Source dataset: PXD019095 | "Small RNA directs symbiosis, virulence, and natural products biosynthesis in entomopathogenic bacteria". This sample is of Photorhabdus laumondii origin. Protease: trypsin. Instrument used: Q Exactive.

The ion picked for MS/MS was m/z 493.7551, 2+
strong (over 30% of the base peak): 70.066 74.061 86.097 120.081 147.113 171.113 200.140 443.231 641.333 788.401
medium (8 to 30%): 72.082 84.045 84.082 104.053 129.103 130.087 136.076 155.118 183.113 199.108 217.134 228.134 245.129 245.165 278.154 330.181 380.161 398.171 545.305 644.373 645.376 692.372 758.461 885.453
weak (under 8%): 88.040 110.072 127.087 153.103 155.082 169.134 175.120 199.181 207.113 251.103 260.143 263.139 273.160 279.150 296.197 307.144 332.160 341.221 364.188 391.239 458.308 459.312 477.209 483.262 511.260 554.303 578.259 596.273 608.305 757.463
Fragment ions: 147.113 [y1 +K], 278.154 [y2 +M], 391.239 [y3 +I], 554.303 [y4 +Y], 641.333 [y5 +S], 788.401 [y6 +F], 885.453 [y7 +P], 443.231 [y7++], 199.108 [b2 +TP], 596.273 [b5 +FSY], 129.103 [y1-H2O], 130.087 [y1-NH3], 260.143 [y2-H2O], 578.259 [b5-H2O], 74.061 [a1], 171.113 [a2], 217.134 [internal PF-CO], 245.129 [internal PF], 251.103 [internal SY], 332.160 [internal PFS], 364.188 [internal SYI], 380.161 [internal FSY-H2O], 398.171 [internal FSY], 511.260 [internal FSYI], 608.305 [internal PFSYI], 70.066 [imm(P)], 84.082 [imm(K-NH3)], 86.097 [imm(L/I)], 104.053 [imm(M)], 120.081 [imm(F)], 136.076 [imm(Y)]
Peptide: TPFSYIMK
Estimated probability: 0.99
Modifications: none
Chemical formula: C47H71N9O12S
Calculated mass: 985.4943 Da
Cleavages seen: 7 of 7
Neutral mass: 985.496 Da
Likely co-fragmented peptide: NLIADAIVR, charge 2, m/z 492.80; its peaks: 175.120 [y1], 228.134 [b2], 341.221 [b3], 458.308 [y4], 644.373 [y6], 757.463 [y7]